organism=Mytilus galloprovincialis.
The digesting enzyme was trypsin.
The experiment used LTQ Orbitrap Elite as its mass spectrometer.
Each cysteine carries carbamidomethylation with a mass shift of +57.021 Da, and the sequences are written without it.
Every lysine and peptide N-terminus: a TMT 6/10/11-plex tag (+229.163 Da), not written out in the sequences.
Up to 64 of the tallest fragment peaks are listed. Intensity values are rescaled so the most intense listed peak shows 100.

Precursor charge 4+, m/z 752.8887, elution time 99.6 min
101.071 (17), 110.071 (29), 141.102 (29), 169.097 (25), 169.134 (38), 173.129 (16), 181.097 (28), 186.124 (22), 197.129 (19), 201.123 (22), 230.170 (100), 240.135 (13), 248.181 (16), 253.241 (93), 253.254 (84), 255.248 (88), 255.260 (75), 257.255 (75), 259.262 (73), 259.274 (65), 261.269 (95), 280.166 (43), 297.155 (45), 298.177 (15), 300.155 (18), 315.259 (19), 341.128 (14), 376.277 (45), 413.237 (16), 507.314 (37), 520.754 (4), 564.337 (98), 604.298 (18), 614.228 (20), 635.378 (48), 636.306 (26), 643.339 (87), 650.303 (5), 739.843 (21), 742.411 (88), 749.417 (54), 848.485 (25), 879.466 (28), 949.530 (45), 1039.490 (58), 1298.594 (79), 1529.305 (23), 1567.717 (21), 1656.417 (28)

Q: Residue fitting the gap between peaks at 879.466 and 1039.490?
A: Delta = 160.024; match: cysteine (C) with carbamidomethylation (residue mass 160.031).

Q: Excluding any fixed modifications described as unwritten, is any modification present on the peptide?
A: No.

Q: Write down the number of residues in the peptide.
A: The peptide has 23 residues.

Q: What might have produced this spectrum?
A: {"FEHVHCVCPTAPAQPVTVNAGMK": "almost certain"}

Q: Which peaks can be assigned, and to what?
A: 230.170 -> tag ion | 564.337 -> y3 | 742.411 -> b4 | 643.339 -> b3 | 1298.594 -> b8 | 1039.490 -> b6 | 749.417 -> y5 | 635.378 -> y4 | 297.155 -> internal PAQ | 376.277 -> y1 | 949.530 -> y7 | 280.166 -> internal PVT-H2O | 507.314 -> y2 | 110.071 -> imm. H | 879.466 -> b5 | 848.485 -> y6 | 1567.717 -> b11 | 739.843 -> b10-H2O 2+ | 101.071 -> imm. Q | 298.177 -> internal PVT | 240.135 -> internal APA

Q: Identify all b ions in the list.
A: b3, b4, b5, b6, b8 and b11.

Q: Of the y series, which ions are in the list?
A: y1, y2, y3, y4, y5, y6 and y7.